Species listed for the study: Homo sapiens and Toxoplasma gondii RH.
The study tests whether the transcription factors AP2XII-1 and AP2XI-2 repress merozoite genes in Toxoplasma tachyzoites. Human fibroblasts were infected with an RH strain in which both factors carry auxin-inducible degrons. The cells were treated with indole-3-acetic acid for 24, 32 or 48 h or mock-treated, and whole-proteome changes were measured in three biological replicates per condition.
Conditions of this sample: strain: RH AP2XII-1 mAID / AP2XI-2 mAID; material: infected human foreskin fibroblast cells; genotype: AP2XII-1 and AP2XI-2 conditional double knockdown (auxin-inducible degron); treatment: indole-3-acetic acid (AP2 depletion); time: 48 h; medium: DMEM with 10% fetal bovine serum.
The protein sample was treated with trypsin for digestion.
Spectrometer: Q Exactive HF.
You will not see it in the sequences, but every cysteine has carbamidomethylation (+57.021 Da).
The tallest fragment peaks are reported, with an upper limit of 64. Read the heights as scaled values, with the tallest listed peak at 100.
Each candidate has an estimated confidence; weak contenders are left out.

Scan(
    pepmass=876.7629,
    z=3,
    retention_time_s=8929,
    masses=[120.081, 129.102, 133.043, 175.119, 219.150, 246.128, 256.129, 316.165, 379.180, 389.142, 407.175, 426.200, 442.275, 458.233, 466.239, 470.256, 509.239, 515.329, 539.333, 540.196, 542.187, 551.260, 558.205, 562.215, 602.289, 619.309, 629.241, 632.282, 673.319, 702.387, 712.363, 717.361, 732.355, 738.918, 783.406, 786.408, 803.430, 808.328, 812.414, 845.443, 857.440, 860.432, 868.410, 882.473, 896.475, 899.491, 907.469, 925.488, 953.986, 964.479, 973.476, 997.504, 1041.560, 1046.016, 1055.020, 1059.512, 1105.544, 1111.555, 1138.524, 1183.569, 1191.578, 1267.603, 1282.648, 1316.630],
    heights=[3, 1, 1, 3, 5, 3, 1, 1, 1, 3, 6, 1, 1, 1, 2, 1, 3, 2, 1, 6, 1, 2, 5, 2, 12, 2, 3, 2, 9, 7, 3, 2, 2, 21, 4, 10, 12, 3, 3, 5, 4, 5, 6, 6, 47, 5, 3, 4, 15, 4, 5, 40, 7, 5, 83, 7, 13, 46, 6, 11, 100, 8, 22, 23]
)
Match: FVCLDSDGEEPREVIVAGITHER
Est. probability: 0.99
Other contenders: nothing close
Explained intensity: 63%
Backbone bonds with an ion: 12 of 22
Observed mass: 2627.267 Da
Stretches of unproven order: F1-V2, G8-E9, P11-I15, G18-E22
Peak annotations: imm(F) at 120.08, imm(C(cam)) at 133.04, y1 at 175.12, a2 at 219.15, a3 at 379.18, b3 at 407.18, y6 at 712.36, y13++ at 738.92, y7 at 783.41, y14++ at 803.43, y8 at 882.47, y16++ at 896.48, y17++ at 953.99, y18++ at 997.50, y19-H2O++ at 1046.02, y19++ at 1055.02, y20++ at 1111.56, y21++ at 1191.58